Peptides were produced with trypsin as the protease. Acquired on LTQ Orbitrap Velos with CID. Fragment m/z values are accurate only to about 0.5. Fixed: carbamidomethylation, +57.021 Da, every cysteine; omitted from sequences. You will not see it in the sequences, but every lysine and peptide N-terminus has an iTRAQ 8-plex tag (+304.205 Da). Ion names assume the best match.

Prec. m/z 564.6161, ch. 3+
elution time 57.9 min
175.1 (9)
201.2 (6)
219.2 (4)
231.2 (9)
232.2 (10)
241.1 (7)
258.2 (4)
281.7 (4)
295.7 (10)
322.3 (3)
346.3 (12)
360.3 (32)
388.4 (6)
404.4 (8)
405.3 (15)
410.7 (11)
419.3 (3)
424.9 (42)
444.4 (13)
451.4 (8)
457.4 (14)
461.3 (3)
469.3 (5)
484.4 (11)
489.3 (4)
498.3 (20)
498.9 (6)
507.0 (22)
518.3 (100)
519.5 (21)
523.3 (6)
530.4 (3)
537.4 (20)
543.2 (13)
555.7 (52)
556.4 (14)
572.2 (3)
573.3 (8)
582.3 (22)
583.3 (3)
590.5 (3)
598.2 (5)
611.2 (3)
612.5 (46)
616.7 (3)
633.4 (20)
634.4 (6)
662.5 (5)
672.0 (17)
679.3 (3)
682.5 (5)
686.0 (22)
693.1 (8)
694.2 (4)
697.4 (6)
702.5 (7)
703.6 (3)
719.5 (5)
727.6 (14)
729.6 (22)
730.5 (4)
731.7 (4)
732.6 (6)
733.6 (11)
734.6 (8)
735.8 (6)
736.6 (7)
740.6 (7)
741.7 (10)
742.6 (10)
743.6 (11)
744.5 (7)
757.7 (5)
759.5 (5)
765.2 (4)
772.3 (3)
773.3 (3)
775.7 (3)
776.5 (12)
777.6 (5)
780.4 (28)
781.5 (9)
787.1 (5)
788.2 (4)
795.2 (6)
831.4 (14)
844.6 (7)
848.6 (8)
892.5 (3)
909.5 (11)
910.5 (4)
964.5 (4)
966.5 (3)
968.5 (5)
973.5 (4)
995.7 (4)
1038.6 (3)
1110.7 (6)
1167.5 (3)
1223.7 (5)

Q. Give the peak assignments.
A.
175.1 → y_1 +R
469.3 → y_3 +FM(+15.99)
582.3 → y_4 +L
697.4 → y_5 +D
973.5 → y_7 +EF
461.3 → b_1 +R
231.2 → b_1^2+
590.5 → b_2 +E
295.7 → b_2^2+
719.5 → b_3 +E
360.3 → b_3^2+
848.6 → b_4 +E
424.9 → b_4^2+
498.3 → b_5^2+ +F
1110.7 → b_6 +D
555.7 → b_6^2+
1223.7 → b_7 +L
612.5 → b_7^2+
686.0 → b_8^2+ +F
759.5 → b_9^2+ +M(+15.99)
573.3 → b_2-17
831.4 → b_4-17
583.3 → y_4 iso1

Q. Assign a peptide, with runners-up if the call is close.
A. REEEFDLFM(+15.99)R
Posterior probability: 0.99

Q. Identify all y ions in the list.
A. y1, y3, y4, y5 and y7.

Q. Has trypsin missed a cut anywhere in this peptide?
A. It contains 1, located after R1.